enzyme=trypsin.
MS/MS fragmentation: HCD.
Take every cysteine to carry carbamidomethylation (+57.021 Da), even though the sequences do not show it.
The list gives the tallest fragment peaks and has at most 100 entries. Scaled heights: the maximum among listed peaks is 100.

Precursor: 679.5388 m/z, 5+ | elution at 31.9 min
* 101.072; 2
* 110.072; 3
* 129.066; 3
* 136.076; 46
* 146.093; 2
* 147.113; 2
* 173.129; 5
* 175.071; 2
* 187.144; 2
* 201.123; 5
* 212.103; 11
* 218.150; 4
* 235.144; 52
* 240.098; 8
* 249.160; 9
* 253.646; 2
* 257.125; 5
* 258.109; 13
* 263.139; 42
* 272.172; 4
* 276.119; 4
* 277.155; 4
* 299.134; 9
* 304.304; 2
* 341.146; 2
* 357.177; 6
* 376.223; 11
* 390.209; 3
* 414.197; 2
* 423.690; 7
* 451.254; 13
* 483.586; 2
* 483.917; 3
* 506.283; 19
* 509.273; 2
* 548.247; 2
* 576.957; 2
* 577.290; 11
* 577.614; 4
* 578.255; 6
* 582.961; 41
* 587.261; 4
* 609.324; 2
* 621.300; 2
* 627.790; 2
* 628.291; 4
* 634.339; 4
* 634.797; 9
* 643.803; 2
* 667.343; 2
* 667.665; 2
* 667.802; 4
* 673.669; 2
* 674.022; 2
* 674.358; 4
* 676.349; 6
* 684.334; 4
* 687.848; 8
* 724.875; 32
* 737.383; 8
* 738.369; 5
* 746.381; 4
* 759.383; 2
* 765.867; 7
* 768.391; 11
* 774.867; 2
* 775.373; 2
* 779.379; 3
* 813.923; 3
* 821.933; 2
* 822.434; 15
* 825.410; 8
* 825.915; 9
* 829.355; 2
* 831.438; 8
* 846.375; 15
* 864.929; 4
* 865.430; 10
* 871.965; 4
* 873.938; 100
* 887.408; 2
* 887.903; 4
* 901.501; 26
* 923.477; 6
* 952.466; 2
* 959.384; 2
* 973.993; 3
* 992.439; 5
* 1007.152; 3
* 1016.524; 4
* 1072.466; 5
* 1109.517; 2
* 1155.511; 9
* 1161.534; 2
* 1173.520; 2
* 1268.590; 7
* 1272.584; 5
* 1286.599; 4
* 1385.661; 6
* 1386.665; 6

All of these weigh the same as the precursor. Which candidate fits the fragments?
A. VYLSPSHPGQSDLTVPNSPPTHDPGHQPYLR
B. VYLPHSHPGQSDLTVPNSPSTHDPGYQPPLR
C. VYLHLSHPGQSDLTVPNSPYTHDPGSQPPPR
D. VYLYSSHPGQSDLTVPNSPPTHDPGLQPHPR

The answer is VYLYSSHPGQSDLTVPNSPPTHDPGLQPHPR, option D. Match counts for b and y ions: 5 for A, 7 for B, 3 for C and 21 for D.

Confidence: firm
Fragment ions:
| m/z | ion |
|---|---|
| 101.072 | immonium Q |
| 110.072 | immonium H |
| 136.076 | immonium Y |
| 173.129 | int(TV-CO) |
| 175.071 | int(SS) |
| 201.123 | int(TV) |
| 212.103 | int(PN) |
| 235.144 | a2 |
| 249.160 | int(YL-CO) |
| 253.646 | y4++ |
| 263.139 | b2 |
| 272.172 | y2 |
| 277.155 | int(YL) |
| 299.134 | int(PNS) |
| 376.223 | b3 |
| 451.254 | y8++ |
| 483.586 | y13+++ |
| 483.917 | y13+++ M+1 |
| 506.283 | y4 |
| 548.247 | int(PPTHD) |
| 582.961 | y16+++ |
| 634.339 | y5 |
| 667.343 | y12-H2O++ |
| 667.802 | b12++ |
| 676.349 | y12++ |
| 724.875 | y13++ |
| 759.383 | y14-H2O++ |
| 765.867 | b14-H2O++ |
| 768.391 | y14++ |
| 774.867 | b14++ |
| 775.373 | b14++ M+1 |
| 825.410 | y15++ |
| 825.915 | y15++ M+1 |
| 864.929 | y16-H2O++ |
| 865.430 | y16-NH3++ |
| 873.938 | y16++ |
| 901.501 | y8 |
| 923.477 | y17++ |
| 952.466 | y27+++ |
| 973.993 | y18++ |
| 1016.524 | y9 |
| 1286.599 | b24-H2O++ |